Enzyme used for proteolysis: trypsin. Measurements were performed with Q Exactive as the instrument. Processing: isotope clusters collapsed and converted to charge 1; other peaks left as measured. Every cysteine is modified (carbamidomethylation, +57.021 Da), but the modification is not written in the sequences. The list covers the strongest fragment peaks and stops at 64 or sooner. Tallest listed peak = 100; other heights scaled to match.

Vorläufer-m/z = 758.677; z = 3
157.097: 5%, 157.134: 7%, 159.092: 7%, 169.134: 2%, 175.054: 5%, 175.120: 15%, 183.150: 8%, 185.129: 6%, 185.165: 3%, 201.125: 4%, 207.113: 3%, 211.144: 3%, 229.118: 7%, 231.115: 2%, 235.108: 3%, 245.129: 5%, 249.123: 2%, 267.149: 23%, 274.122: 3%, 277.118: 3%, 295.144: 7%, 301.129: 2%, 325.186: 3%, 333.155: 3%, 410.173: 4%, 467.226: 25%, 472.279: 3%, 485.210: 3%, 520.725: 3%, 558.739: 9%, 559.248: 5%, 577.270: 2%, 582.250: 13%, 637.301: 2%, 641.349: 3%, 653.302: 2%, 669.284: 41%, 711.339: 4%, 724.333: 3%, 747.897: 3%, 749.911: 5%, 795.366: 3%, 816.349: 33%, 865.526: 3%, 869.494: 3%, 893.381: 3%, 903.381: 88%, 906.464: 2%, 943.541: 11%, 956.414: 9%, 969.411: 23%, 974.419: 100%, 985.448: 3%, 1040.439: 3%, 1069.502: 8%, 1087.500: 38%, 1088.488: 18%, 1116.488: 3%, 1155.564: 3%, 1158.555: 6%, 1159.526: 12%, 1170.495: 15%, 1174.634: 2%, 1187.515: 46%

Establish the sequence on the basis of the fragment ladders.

Since the precursor at m/z 758.677 has charge 3+, its neutral mass is 2273.009 Da.

Stepping through the y ions from the C-terminus, beginning from water plus a proton (19.018):
y1 175.120: +156.102 = R
y3 467.226: +292.106 = perhaps E + Y (order unknown)
y4 582.250: +115.024 = D
y5 669.284: +87.034 = S
y6 816.349: +147.065 = F
y7 903.381: +87.032 = S
y8 974.419: +71.038 = A
y9 1087.500: +113.081 = L/I
y10 1158.555: +71.055 = A
Interval from the last y ion to the full peptide (MH+): 1115.46 = residues left unassigned

The b-ion series, read from the N-terminus, with a start of 1.007 (one proton):
b2 295.144: +294.137 = a gap consistent with F + F
b3 410.173: +115.029 = D
b5 653.302: +243.129 = perhaps D + K, or R + S (order unknown)
b6 724.333: +71.031 = A
b8 969.411: +245.078 = perhaps M + N (order unknown)
b9 1116.488: +147.077 = F
b10 1187.515: +71.027 = A

That gives [294.137]D[243.129]A[245.078]FALASFSD[292.106]R; these steps do not settle the rest. L is written for L/I.

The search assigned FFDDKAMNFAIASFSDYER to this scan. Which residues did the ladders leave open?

294.137: FF, 294.137 by calculation
243.129: DK, 243.122 by calculation
245.078: MN, 245.083 by calculation
292.106: YE, 292.106 by calculation
The peptide's calculated mass is 2273.010 Da.

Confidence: secure, 99%
Marked peaks:
int(AI-CO) 157.134
y1 175.120
int(AI) 185.129
int(SF-CO) 207.113
int(SF) 235.108
a2 267.149
b2 295.144
int(NFA) 333.155
b3 410.173
y3 467.226
b8++ 485.210
b9++ 558.739
y4 582.250
b5 653.302
y5 669.284
b6 724.333
y6 816.349
y7 903.381
y8-H2O 956.414
b8 969.411
y8 974.419
y9-H2O 1069.502
y9 1087.500
a9 1088.488
b9 1116.488
y10 1158.555
a10 1159.526
b10-NH3 1170.495
b10 1187.515